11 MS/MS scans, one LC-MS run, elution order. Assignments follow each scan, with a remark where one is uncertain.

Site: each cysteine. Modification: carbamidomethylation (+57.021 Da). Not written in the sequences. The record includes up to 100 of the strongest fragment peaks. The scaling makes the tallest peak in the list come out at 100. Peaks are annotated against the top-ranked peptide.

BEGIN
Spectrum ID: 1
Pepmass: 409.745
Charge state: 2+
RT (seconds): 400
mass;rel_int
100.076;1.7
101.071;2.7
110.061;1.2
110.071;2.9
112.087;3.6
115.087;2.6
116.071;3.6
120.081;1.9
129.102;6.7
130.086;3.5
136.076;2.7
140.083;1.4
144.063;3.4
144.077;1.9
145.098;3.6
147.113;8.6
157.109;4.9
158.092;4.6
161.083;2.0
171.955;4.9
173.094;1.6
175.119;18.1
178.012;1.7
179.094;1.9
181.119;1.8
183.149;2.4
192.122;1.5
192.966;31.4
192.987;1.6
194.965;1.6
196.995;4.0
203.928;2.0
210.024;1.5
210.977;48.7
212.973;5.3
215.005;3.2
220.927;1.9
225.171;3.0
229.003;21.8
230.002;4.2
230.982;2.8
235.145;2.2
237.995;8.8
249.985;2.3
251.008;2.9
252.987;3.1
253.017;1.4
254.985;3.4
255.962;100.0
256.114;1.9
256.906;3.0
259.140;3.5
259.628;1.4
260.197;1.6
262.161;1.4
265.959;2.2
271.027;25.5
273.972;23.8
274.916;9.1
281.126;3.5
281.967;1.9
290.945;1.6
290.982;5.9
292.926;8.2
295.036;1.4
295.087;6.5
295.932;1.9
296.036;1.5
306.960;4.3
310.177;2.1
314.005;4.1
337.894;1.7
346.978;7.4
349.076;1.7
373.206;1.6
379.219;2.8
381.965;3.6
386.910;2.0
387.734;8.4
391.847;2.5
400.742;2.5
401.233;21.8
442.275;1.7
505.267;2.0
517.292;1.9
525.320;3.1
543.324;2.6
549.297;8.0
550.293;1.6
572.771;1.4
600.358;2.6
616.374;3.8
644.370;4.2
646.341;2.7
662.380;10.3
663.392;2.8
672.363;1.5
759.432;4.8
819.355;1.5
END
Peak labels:
m/z 175.119: y1
m/z 549.297: y5
m/z 662.380: y6
m/z 442.275: b4
m/z 543.324: b5
m/z 644.370: b6
m/z 157.109: y1-H2O
m/z 158.092: y1-NH3
m/z 259.140: y2-NH3
m/z 616.374: a6
m/z 400.742: precursor-H2O++
m/z 401.233: precursor-NH3++
m/z 112.087: imm(R-NH3)
Rank 1: RITATTR
Confidence: high, 90%
Lower-ranked matches: none in contention
Monoisotopic mass: 817.4770 Da
Organism: Saccharomyces cerevisiae

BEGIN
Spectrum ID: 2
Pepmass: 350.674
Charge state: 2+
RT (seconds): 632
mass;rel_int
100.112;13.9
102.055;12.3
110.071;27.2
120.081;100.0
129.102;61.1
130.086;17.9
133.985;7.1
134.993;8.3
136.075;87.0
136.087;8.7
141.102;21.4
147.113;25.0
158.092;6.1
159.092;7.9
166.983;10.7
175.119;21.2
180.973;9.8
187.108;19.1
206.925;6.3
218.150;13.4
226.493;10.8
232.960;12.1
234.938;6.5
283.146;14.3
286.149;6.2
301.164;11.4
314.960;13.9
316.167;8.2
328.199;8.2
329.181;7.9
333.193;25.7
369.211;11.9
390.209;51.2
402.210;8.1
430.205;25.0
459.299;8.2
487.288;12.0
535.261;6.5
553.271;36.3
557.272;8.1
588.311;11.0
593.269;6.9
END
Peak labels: no assignments
Rank 1: no reliable match

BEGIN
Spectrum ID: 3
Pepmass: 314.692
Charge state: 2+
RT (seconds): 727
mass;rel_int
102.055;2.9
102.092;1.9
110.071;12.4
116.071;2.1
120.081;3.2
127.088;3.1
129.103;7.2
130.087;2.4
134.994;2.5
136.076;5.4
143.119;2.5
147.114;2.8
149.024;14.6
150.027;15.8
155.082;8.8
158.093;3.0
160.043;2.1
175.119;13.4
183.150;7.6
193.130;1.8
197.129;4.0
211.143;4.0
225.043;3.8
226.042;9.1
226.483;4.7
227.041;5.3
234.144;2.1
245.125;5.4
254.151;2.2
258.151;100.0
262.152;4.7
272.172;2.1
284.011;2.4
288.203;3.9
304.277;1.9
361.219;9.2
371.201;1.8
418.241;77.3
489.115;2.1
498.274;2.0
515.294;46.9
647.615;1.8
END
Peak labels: no assignments
Rank 1: no peptide assigned

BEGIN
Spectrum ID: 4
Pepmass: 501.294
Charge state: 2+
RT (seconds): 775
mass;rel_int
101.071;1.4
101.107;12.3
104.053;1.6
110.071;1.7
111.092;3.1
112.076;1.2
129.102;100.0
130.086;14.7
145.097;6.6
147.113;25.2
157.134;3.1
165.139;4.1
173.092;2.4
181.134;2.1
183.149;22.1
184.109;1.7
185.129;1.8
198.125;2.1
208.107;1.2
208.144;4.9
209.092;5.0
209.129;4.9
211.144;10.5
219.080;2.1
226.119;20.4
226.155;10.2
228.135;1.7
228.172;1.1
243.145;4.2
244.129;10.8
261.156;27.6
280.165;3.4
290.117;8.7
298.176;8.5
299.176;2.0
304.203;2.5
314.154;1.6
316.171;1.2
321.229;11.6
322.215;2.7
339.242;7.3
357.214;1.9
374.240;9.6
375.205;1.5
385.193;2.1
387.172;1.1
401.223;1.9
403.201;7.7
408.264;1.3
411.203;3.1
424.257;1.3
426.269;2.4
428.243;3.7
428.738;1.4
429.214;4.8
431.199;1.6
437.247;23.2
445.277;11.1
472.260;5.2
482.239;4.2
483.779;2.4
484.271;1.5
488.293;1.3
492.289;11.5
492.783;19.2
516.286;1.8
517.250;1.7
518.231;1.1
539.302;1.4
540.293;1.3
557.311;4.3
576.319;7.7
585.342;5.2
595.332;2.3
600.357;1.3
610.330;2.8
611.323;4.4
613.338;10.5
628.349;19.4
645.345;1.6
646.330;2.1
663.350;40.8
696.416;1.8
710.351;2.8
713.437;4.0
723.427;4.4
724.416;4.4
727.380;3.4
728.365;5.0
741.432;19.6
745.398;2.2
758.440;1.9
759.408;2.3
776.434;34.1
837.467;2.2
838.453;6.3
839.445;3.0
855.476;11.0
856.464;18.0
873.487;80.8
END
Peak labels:
m/z 147.113: y1
m/z 261.156: y2
m/z 374.240: y3
m/z 445.277: y4
m/z 576.319: y5
m/z 663.350: y6
m/z 776.434: y7
m/z 873.487: y8
m/z 437.247: y8++
m/z 226.155: b2
m/z 339.242: b3
m/z 426.269: b4
m/z 557.311: b5
m/z 628.349: b6
m/z 741.432: b7
m/z 855.476: b8
m/z 428.243: b8++
m/z 129.102: y1-H2O
m/z 130.086: y1-NH3
m/z 243.145: y2-H2O
m/z 244.129: y2-NH3
m/z 357.214: y3-NH3
m/z 645.345: y6-H2O
m/z 759.408: y7-NH3
m/z 856.464: y8-NH3
m/z 428.738: y8-NH3++
m/z 208.144: b2-H2O
m/z 209.129: b2-NH3
m/z 321.229: b3-H2O
m/z 322.215: b3-NH3
m/z 408.264: b4-H2O
m/z 539.302: b5-H2O
m/z 611.323: b6-NH3
m/z 723.427: b7-H2O
m/z 837.467: b8-H2O
m/z 838.453: b8-NH3
m/z 101.107: a1
m/z 600.357: a6
m/z 713.437: a7
m/z 492.289: precursor-H2O++
m/z 492.783: precursor-NH3++
m/z 157.134: AL-CO internal
m/z 183.149: PL-CO internal
m/z 185.129: AL internal
m/z 211.144: PL internal
m/z 219.080: SM internal
m/z 228.135: LN internal
m/z 280.165: PLS-H2O internal
m/z 290.117: SMA internal
m/z 298.176: PLS internal
m/z 316.171: MAL internal
m/z 403.201: LSMA internal
m/z 429.214: PLSM internal
m/z 613.338: PLSMAL internal
m/z 104.053: imm(M)
Rank 1: KPLSMALNK
Confidence: very high, 99%
Lower-ranked matches: none in contention
Monoisotopic mass: 1000.5739 Da
Organism: Saccharomyces cerevisiae

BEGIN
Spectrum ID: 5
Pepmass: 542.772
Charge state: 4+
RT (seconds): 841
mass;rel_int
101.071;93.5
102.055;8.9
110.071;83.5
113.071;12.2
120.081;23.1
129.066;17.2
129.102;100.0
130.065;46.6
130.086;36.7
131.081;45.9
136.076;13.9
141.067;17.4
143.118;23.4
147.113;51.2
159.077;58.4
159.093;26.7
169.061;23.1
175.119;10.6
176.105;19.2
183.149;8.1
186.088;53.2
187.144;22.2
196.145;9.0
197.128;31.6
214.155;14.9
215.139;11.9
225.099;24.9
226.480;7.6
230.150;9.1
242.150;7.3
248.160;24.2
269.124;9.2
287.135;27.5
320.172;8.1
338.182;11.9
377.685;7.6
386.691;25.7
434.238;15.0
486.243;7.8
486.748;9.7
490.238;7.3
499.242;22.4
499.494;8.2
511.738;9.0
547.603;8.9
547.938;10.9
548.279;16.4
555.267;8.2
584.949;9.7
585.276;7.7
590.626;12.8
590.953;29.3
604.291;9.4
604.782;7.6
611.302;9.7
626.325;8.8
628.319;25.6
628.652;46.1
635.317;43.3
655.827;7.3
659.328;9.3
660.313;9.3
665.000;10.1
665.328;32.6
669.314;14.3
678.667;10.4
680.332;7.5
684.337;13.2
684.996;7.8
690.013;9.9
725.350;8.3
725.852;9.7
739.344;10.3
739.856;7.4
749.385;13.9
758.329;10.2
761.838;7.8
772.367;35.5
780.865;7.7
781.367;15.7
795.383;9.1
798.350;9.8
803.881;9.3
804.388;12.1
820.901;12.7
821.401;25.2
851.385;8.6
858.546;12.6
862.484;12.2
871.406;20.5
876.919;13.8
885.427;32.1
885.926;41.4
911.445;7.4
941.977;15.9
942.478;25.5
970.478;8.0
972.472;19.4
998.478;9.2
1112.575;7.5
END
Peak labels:
m/z 147.113: y1
m/z 248.160: y2
m/z 434.238: y3
m/z 548.279: y4
m/z 635.317: y5
m/z 772.367: y6
m/z 386.691: y6++
m/z 486.748: y8++
m/z 820.901: y13++
m/z 547.603: y13+++
m/z 159.077: b2
m/z 287.135: b3
m/z 129.102: y1-H2O
m/z 130.086: y1-NH3
m/z 230.150: y2-H2O
m/z 377.685: y6-H2O++
m/z 141.067: b2-H2O
m/z 269.124: b3-H2O
m/z 131.081: a2
m/z 320.172: SIH-H2O internal
m/z 338.182: SIH internal
m/z 101.071: imm(Q)
m/z 110.071: imm(H)
m/z 136.076: imm(Y)
m/z 159.093: imm(W)
m/z 547.938: y13+++ 13C
Rank 1: TGQIQYRPHDSIHSNWTK
Confidence: very high, 99%
Lower-ranked matches: none in contention
Monoisotopic mass: 2167.0559 Da
Organism: Saccharomyces cerevisiae

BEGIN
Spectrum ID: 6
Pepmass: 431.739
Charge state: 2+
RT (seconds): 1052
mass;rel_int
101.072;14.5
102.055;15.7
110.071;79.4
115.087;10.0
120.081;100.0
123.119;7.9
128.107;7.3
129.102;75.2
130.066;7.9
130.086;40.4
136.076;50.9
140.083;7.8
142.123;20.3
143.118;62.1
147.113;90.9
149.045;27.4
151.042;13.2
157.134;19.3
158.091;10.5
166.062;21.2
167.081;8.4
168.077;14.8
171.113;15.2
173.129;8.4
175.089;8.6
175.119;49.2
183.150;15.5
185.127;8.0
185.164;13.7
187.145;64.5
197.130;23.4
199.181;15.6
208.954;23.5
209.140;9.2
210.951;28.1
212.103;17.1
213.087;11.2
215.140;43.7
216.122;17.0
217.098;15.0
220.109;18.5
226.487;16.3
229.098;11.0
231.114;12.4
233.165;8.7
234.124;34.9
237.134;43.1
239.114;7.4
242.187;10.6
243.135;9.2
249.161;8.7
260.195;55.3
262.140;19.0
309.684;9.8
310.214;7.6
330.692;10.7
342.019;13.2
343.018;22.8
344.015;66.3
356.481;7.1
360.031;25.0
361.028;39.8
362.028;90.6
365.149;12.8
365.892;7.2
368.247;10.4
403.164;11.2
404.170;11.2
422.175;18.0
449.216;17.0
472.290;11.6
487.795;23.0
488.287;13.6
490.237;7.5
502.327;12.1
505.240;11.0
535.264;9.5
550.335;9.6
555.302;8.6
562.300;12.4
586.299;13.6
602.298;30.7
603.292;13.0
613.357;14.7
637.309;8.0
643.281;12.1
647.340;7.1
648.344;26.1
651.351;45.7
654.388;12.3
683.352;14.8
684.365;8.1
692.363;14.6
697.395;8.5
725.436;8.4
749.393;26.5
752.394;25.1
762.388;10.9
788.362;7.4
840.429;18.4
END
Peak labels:
m/z 147.113: y1
m/z 262.140: y2
m/z 422.175: y3
m/z 535.264: y4
m/z 648.344: y5
m/z 749.393: y6
m/z 215.140: b2
m/z 129.102: y1-H2O
m/z 130.086: y1-NH3
m/z 404.170: y3-H2O
m/z 197.130: b2-H2O
m/z 310.214: b3-H2O
m/z 187.145: a2
Rank 1: ITLICDK
Confidence: high, 90%
Lower-ranked matches: none in contention
Monoisotopic mass: 861.4630 Da
Organism: Saccharomyces cerevisiae

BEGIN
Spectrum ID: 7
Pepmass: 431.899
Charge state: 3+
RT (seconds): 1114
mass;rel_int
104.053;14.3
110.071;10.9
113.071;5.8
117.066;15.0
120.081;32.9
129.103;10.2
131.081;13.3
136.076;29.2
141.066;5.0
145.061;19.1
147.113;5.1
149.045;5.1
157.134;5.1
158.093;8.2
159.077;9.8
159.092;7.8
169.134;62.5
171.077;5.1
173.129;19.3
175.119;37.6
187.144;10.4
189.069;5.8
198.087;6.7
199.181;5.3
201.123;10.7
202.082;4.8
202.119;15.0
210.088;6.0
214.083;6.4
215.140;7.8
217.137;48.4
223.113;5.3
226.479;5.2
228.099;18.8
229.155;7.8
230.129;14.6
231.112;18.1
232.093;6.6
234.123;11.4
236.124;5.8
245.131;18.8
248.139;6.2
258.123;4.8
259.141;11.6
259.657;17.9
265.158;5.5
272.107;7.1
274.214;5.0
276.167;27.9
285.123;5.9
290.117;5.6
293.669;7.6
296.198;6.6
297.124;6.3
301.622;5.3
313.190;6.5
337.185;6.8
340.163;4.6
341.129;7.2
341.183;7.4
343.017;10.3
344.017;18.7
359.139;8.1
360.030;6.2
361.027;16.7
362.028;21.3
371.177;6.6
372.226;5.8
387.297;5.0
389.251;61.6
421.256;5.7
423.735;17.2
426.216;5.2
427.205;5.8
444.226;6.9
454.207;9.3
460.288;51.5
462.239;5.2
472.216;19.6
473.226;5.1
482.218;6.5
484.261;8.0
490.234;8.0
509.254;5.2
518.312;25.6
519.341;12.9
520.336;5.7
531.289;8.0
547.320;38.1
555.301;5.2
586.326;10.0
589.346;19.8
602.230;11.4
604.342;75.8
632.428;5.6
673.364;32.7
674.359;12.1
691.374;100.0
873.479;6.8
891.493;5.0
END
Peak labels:
m/z 175.119: y1
m/z 276.167: y2
m/z 389.251: y3
m/z 460.288: y4
m/z 215.140: b2
m/z 586.326: b6
m/z 158.093: y1-NH3
m/z 259.141: y2-NH3
m/z 372.226: y3-NH3
m/z 341.183: b4-H2O
m/z 187.144: a2
m/z 104.053: imm(M)
Rank 1: TISGLNM[Oxidation]TALTR
Confidence: high, 85%
Lower-ranked matches: none in contention
Monoisotopic mass: 1292.6758 Da
Organism: Saccharomyces cerevisiae

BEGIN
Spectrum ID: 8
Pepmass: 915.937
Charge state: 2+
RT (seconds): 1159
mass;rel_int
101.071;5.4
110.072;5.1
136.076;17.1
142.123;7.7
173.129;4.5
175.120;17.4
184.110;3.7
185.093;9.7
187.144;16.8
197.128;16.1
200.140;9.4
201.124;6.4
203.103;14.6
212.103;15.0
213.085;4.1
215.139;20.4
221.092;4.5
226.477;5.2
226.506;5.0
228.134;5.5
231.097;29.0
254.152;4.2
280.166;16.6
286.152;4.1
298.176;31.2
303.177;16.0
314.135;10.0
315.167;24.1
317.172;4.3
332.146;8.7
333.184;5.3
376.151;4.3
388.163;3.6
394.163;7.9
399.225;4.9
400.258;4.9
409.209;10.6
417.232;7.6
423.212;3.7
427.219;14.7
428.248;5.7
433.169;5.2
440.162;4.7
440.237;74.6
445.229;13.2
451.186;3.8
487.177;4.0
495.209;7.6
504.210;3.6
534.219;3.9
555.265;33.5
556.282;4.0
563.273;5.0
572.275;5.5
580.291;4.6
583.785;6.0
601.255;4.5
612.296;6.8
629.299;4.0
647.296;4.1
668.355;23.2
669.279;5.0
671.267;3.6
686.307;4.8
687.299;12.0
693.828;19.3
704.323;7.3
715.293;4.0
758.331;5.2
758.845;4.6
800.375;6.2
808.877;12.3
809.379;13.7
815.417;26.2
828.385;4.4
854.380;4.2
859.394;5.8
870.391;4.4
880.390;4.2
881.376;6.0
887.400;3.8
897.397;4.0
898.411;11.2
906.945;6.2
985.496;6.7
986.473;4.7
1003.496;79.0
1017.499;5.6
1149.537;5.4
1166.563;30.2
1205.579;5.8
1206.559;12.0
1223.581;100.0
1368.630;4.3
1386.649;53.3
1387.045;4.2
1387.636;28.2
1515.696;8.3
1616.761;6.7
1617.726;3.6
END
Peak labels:
m/z 175.120: y1
m/z 303.177: y2
m/z 440.237: y3
m/z 555.265: y4
m/z 668.355: y5
m/z 815.417: y6
m/z 1003.496: y8
m/z 1166.563: y9
m/z 583.785: y9++
m/z 1223.581: y10
m/z 612.296: y10++
m/z 1386.649: y11
m/z 693.828: y11++
m/z 1515.696: y12
m/z 1616.761: y13
m/z 808.877: y13++
m/z 859.394: y14++
m/z 215.139: b2
m/z 445.229: b4
m/z 828.385: b7
m/z 286.152: y2-NH3
m/z 423.212: y3-NH3
m/z 985.496: y8-H2O
m/z 986.473: y8-NH3
m/z 1149.537: y9-NH3
m/z 1205.579: y10-H2O
m/z 1206.559: y10-NH3
m/z 1368.630: y11-H2O
m/z 197.128: b2-H2O
m/z 298.176: b3-H2O
m/z 427.219: b4-H2O
m/z 647.296: b6-H2O
m/z 897.397: b8-H2O
m/z 187.144: a2
m/z 906.945: precursor-H2O++
m/z 185.093: TT-H2O internal
m/z 203.103: TT internal
m/z 221.092: YG internal
m/z 231.097: TE internal
m/z 314.135: TTE-H2O internal
m/z 332.146: TTE internal
m/z 376.151: TEY-H2O internal
m/z 394.163: TEY internal
m/z 451.186: TEYG internal
m/z 495.209: TTEY internal
m/z 101.071: imm(Q)
m/z 110.072: imm(H)
m/z 136.076: imm(Y)
m/z 809.379: y13++ 13C
Rank 1: LTTEYGYSTFIDHQR
Confidence: very high, 99%
Lower-ranked matches: none in contention
Monoisotopic mass: 1829.8584 Da
Organism: Saccharomyces cerevisiae

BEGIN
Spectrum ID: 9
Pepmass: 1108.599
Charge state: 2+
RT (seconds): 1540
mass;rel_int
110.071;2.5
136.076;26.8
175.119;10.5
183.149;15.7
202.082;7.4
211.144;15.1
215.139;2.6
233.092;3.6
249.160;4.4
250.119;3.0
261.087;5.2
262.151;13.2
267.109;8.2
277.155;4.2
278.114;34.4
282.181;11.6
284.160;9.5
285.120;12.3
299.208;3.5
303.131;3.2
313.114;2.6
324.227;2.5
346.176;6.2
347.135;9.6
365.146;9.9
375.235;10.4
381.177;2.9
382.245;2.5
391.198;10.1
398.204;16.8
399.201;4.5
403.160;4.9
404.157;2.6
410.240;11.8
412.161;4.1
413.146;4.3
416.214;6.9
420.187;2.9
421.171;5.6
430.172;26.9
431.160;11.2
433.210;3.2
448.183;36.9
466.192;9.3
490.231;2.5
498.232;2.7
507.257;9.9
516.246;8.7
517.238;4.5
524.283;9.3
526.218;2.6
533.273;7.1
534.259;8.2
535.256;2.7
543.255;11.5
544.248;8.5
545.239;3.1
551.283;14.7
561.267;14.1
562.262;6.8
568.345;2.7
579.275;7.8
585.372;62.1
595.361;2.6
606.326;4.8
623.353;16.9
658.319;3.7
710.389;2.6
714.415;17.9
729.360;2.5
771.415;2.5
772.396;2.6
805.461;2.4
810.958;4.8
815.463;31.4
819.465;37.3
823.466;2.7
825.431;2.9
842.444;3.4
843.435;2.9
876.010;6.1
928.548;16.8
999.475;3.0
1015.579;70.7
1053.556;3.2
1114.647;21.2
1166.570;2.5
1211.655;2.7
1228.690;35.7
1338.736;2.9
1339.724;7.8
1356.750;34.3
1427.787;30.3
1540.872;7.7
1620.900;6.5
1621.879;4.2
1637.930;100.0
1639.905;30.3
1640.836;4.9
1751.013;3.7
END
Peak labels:
m/z 175.119: y1
m/z 262.151: y2
m/z 375.235: y3
m/z 585.372: y5
m/z 714.415: y6
m/z 815.463: y7
m/z 928.548: y8
m/z 1015.579: y9
m/z 1114.647: y10
m/z 1228.690: y11
m/z 1356.750: y12
m/z 1427.787: y13
m/z 1540.872: y14
m/z 1637.930: y15
m/z 819.465: y15++
m/z 1751.013: y16
m/z 876.010: y16++
m/z 278.114: b2
m/z 365.146: b3
m/z 466.192: b4
m/z 579.275: b5
m/z 568.345: y5-NH3
m/z 1211.655: y11-NH3
m/z 1338.736: y12-H2O
m/z 1339.724: y12-NH3
m/z 1620.900: y15-NH3
m/z 810.958: y15-NH3++
m/z 261.087: b2-NH3
m/z 347.135: b3-H2O
m/z 448.183: b4-H2O
m/z 561.267: b5-H2O
m/z 658.319: b6-H2O
m/z 842.444: b8-H2O
m/z 250.119: a2
m/z 551.283: a5
m/z 183.149: LP-CO internal
m/z 202.082: NS internal
m/z 211.144: LP internal
m/z 215.139: TL internal
m/z 282.181: PLA internal
m/z 285.120: NST-H2O internal
m/z 303.131: NST internal
m/z 324.227: LPL internal
m/z 410.240: PLAQ internal
m/z 416.214: NSTL internal
m/z 524.283: PLAQN internal
m/z 623.353: PLAQNV internal
m/z 136.076: imm(Y)
Rank 1: YNSTLPLAQNVSLTEPILSR
Confidence: very high, 99%
Lower-ranked matches: none in contention
Monoisotopic mass: 2215.1848 Da
Organism: Saccharomyces cerevisiae

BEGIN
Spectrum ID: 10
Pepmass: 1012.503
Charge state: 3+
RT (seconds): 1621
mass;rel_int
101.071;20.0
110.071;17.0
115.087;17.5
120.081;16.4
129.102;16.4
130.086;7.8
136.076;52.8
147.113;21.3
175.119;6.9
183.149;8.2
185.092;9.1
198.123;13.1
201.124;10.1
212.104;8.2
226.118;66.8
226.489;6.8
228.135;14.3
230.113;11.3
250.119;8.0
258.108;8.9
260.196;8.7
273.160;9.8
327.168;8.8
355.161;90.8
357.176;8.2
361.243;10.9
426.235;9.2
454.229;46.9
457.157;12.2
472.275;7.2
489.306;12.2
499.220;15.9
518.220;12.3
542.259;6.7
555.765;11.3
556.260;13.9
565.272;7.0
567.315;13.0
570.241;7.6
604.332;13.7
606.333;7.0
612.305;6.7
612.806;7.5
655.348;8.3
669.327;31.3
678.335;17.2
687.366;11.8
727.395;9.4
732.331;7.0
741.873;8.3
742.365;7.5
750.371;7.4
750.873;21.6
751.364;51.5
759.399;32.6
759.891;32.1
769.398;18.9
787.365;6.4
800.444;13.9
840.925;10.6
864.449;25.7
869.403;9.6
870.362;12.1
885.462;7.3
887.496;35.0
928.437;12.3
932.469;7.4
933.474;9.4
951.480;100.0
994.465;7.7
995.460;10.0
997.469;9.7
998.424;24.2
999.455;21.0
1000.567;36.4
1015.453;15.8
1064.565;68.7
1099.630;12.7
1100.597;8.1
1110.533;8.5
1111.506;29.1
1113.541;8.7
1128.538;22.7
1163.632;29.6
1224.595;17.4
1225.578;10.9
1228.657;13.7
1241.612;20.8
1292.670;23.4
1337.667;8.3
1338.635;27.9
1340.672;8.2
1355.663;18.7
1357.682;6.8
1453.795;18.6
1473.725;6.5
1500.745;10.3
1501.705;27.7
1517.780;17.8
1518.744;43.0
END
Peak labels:
m/z 147.113: y1
m/z 260.196: y2
m/z 361.243: y3
m/z 489.306: y4
m/z 604.332: y5
m/z 751.364: y6
m/z 864.449: y7
m/z 951.480: y8
m/z 1064.565: y9
m/z 1163.632: y10
m/z 1292.670: y11
m/z 1517.780: y13
m/z 759.399: y13++
m/z 840.925: y14++
m/z 230.113: b2
m/z 1015.453: b8
m/z 1128.538: b9
m/z 1241.612: b10
m/z 1355.663: b11
m/z 678.335: b11++
m/z 1518.744: b12
m/z 129.102: y1-H2O
m/z 130.086: y1-NH3
m/z 472.275: y4-NH3
m/z 687.366: y6-CH4SO
m/z 933.474: y8-H2O
m/z 1000.567: y9-CH4SO
m/z 1099.630: y10-CH4SO
m/z 1453.795: y13-CH4SO
m/z 1500.745: y13-NH3
m/z 727.395: y13-CH4SO++
m/z 212.104: b2-H2O
m/z 457.157: b4-NH3
m/z 570.241: b5-NH3
m/z 732.331: b6-H2O
m/z 870.362: b7-NH3
m/z 998.424: b8-NH3
m/z 499.220: b8-H2O++
m/z 1110.533: b9-H2O
m/z 1111.506: b9-NH3
m/z 555.765: b9-H2O++
m/z 556.260: b9-NH3++
m/z 1224.595: b10-NH3
m/z 612.305: b10-H2O++
m/z 612.806: b10-NH3++
m/z 1337.667: b11-H2O
m/z 1338.635: b11-NH3
m/z 669.327: b11-H2O++
m/z 1501.705: b12-NH3
m/z 928.437: b15-NH3++
m/z 101.071: a1
m/z 198.123: PQ-CO internal
m/z 201.124: IS internal
m/z 226.118: PQ internal
m/z 228.135: LN internal
m/z 258.108: QE internal
m/z 355.161: PQE internal
m/z 357.176: QEV internal
m/z 454.229: PQEV internal
m/z 518.220: YPQE internal
m/z 567.315: PQEVI internal
m/z 110.071: imm(H)
m/z 136.076: imm(Y)
Rank 1: QTEDLYHQLLNYPQEVISIM[Oxidation]DQTIK
Confidence: very high, 99%
Lower-ranked matches: none in contention
Monoisotopic mass: 3034.4958 Da
Organism: Saccharomyces cerevisiae

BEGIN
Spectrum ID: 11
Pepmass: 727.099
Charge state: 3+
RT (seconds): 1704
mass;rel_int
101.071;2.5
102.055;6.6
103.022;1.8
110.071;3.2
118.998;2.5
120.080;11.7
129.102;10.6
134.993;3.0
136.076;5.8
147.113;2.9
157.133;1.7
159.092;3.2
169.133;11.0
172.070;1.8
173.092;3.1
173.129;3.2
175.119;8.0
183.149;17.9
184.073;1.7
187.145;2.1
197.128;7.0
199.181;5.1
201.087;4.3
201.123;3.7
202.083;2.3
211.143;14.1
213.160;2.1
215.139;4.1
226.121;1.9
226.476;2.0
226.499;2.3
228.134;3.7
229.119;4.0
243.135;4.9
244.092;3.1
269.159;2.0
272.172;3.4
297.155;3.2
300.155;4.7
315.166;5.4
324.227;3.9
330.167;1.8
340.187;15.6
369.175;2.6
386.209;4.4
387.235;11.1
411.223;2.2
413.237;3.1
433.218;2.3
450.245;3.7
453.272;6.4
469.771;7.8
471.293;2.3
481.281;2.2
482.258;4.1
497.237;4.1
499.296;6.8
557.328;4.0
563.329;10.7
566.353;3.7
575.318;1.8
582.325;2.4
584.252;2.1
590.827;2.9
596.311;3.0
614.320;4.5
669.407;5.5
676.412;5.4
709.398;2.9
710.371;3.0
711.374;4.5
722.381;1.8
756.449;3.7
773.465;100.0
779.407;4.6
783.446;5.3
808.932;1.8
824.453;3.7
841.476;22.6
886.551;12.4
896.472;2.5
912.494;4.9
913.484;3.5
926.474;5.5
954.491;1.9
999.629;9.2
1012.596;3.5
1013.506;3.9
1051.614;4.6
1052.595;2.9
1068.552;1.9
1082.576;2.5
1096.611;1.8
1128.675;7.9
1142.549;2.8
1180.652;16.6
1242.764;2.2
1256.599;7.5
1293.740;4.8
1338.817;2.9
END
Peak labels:
m/z 175.119: y1
m/z 450.245: y3
m/z 563.329: y4
m/z 676.412: y5
m/z 773.465: y6
m/z 387.235: y6++
m/z 886.551: y7
m/z 999.629: y8
m/z 1128.675: y9
m/z 1338.817: y11
m/z 173.092: b3++
m/z 557.328: b5
m/z 841.476: b8
m/z 469.771: b9++
m/z 1051.614: b10
m/z 1180.652: b11
m/z 590.827: b11++
m/z 1293.740: b12
m/z 433.218: y3-NH3
m/z 824.453: b8-NH3
m/z 172.070: GN internal
m/z 183.149: LP-CO internal
m/z 201.123: DL-CO internal
m/z 211.143: LP internal
m/z 213.160: LV internal
m/z 215.139: IE-CO internal
m/z 228.134: NL internal
m/z 229.119: DL internal
m/z 243.135: IE internal
m/z 324.227: LPI internal
m/z 330.167: TDL internal
m/z 340.187: PIE internal
m/z 453.272: LPIE internal
m/z 471.293: PIIF internal
m/z 566.353: PIEIL internal
m/z 101.071: imm(Q)
m/z 102.055: imm(E)
m/z 120.080: imm(F)
Rank 1: KTDLVGNLPIEILPIIFQR
Confidence: very high, 99%
Lower-ranked matches: none in contention
Monoisotopic mass: 2178.2776 Da
Organism: Saccharomyces cerevisiae

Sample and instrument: Species of origin: Saccharomyces cerevisiae. The study asks which proteins partner with the F-box protein Dia2 of the SCF-Dia2 ubiquitin ligase in budding yeast, and which partners depend on the Dia2 TPR domain. Protein A-tagged Dia2 or Dia2∆TPR was immunoprecipitated from S-phase cell extracts. Controls were TAP tag alone and TAP-tagged Sld5 of the CMG helicase. IgG bead immunoprecipitation from S-phase yeast extracts; SDS-PAGE on 4-12% Bis-Tris gels; each lane cut into 40 slices, trypsin digested (GeLC40); LC-MS/MS on Orbitrap Exploris 480; Scaffold analysis. Sample details: strain: W303 background; material: cell extract immunoprecipitate; time: mid S-phase; extract: IgG immunoprecipitation, gel lane cut into 40 slices. The protease here was trypsin. These spectra were measured on Orbitrap Exploris 480.